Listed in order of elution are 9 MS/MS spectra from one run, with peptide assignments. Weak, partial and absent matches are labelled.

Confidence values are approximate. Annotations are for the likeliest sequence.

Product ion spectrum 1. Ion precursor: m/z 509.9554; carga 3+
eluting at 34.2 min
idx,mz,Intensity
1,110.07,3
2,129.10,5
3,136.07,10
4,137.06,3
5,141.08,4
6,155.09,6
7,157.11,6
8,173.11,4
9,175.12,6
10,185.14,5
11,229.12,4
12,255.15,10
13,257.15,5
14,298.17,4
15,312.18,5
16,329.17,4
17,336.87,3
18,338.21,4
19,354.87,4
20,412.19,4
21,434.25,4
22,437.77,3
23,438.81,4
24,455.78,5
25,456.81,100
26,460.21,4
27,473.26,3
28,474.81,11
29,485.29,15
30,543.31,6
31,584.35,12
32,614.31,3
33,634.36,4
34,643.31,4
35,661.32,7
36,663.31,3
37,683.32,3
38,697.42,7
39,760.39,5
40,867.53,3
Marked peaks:
y(1)-18: 157.11
y(1): 175.12
y(2)-17: 255.15
y(5): 485.29
y(6): 584.35
b(6)-18: 643.31
b(6): 661.32
y(7): 697.42
b(7): 760.39
y(9): 867.53
Assignment: STTDKQVAIVGVGPR (very likely, 90%)
Mods: none; Explained intensity: 25%

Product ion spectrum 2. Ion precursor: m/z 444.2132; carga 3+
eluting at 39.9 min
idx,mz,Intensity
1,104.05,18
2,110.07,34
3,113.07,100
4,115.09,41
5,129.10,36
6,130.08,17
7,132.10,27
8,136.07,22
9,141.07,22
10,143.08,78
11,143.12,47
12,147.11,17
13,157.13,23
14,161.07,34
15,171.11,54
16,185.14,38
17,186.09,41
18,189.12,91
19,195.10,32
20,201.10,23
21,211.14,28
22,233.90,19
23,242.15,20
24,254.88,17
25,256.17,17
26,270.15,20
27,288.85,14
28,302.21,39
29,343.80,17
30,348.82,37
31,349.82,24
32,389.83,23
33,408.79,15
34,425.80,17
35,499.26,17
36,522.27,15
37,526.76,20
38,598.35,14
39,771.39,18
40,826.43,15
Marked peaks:
imm M: 104.05
imm H: 110.07
y(1): 147.11
a(2): 161.07
y(5): 499.26
y(8): 826.43
Assignment: GMGGAMDLVHGASK (toss-up, 60%)

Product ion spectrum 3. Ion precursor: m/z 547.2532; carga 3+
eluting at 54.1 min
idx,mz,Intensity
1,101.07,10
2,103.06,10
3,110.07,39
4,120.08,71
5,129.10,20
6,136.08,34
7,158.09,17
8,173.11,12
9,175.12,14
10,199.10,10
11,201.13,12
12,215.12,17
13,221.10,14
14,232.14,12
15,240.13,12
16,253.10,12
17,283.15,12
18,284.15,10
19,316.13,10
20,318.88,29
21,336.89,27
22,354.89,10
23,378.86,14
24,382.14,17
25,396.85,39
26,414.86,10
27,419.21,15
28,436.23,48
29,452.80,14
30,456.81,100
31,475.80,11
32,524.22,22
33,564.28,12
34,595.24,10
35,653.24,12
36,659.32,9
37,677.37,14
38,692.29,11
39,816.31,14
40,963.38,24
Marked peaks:
imm Q: 101.07
imm H: 110.07
imm F: 120.08
imm Y: 136.08
y(1)-17: 158.09
y(1): 175.12
y(2): 232.14
a(2): 283.15
y(4)-17: 419.21
y(4): 436.23
y(5): 564.28
y(6): 677.37
b(8): 963.38
Assignment: FYEHDGVDLQGFGR (very likely, 90%)
Mods: none; Explained intensity: 40%

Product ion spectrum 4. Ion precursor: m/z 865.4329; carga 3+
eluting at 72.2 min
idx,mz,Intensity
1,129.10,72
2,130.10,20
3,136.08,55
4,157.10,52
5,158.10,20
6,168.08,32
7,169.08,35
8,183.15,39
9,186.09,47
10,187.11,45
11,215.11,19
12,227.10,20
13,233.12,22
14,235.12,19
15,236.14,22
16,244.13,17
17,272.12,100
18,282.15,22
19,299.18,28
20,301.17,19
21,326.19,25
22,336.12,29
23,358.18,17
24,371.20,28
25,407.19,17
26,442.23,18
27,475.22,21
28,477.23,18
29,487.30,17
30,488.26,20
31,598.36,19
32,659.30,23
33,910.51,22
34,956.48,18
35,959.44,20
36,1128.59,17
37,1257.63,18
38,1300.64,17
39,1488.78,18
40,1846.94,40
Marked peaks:
a(2): 129.10
imm Y: 136.08
b(2): 157.10
a(3): 244.13
b(3): 272.12
int. YDG: 336.12
b(4): 371.20
int. DVVY: 477.23
y(8)-17: 910.51
y(11)-17: 1300.64
y(17): 1846.94
Assignment: GVDVVYDGVGQSTFNESLEAVRPR (toss-up, 60%)

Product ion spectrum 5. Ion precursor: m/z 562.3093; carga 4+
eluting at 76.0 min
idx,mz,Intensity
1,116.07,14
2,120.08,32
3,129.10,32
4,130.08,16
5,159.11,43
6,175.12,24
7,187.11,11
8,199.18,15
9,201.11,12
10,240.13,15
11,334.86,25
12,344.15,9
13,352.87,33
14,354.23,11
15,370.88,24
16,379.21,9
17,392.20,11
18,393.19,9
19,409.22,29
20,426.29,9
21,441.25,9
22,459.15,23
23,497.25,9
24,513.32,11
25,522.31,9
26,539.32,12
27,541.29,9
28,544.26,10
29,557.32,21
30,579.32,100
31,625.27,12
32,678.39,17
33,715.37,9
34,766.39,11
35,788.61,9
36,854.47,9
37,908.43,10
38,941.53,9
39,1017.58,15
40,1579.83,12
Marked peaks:
imm F: 120.08
y(1): 175.12
y(3): 409.22
int. PDMD: 459.15
y(4): 522.31
b(5)-18: 539.32
b(5): 557.32
y(5): 579.32
y(6): 678.39
b(16)-17^2+: 854.47
Assignment: SVEKLIAKQPDMDLVGIFSR (very likely, 90%)
Mods: none; Explained intensity: 39%

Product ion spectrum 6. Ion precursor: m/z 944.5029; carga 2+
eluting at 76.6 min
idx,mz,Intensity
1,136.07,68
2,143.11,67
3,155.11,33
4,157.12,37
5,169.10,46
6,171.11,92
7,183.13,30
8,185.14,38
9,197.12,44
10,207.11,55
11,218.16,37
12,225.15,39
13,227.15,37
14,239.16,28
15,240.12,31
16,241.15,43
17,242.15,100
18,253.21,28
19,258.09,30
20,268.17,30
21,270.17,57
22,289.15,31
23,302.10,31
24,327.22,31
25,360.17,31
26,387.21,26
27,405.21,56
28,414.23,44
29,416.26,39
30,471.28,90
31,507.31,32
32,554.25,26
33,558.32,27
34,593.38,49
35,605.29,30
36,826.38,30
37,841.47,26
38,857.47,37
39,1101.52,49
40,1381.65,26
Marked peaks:
imm Y: 136.07
b(2): 171.11
b(3): 242.15
b(4)-18: 387.21
b(4): 405.21
y(6): 558.32
y(9): 857.47
y(11): 1101.52
Assignment: GLAYILVGEDGELSGPVAK (very likely, 90%)
Mods: none; Explained intensity: 27%

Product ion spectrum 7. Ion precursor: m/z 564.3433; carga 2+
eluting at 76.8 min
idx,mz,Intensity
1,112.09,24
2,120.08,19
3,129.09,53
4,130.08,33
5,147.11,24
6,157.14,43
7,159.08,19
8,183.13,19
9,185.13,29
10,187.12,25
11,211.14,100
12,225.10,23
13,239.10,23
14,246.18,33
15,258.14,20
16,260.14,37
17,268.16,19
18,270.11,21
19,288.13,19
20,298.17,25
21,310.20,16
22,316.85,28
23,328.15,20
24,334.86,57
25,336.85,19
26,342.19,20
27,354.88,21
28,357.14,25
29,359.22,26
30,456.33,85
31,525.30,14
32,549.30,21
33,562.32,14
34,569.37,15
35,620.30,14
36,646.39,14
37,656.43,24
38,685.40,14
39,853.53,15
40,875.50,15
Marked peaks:
y(1): 147.11
a(2): 157.14
b(2): 185.13
y(2): 246.18
y(6): 656.43
Assignment: LATWSLPLVK (very likely, 90%)
Mods: none; Explained intensity: 14%

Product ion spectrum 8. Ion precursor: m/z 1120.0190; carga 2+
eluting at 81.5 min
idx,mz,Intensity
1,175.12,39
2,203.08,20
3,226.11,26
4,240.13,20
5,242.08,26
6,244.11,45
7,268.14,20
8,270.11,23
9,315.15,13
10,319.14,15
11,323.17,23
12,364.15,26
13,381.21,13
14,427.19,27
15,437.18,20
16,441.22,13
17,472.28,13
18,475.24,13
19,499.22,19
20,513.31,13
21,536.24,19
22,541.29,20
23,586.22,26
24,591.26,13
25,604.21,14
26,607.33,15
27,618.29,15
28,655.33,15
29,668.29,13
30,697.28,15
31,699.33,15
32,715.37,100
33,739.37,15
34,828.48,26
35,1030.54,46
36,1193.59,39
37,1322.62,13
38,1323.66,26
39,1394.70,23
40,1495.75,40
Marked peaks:
y(1): 175.12
int. PAA: 240.13
y(7): 715.37
y(10): 1030.54
y(11): 1193.59
y(12): 1322.62
Assignment: DSGEGWLTAEYAMLPAATAER (very likely, 90%)
Mods: none; Explained intensity: 27%

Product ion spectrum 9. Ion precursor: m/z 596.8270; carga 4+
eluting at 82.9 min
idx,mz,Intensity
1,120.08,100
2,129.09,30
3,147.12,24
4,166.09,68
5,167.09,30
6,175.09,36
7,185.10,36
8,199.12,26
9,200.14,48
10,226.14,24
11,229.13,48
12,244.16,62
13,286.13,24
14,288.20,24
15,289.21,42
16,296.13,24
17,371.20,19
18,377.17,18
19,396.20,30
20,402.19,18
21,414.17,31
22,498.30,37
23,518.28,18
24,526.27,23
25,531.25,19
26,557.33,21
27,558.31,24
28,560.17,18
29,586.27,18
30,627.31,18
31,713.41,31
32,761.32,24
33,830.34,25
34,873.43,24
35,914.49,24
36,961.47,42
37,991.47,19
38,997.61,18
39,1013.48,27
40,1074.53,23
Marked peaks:
y(2): 244.16
b(4): 402.19
b(5): 531.25
y(5): 557.33
y(7): 713.41
b(8)-18: 830.34
b(18)^2+: 914.49
b(10): 1074.53
Assignment: SDAKETTDILIKDAVAGVLEAPK (very likely, 90%)
Mods: none; Explained intensity: 18%

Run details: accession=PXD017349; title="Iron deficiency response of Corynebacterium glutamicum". The sample is from Corynebacterium glutamicum ATCC 13032. Proteins were proteolysed with trypsin. Instrument: TripleTOF 6600.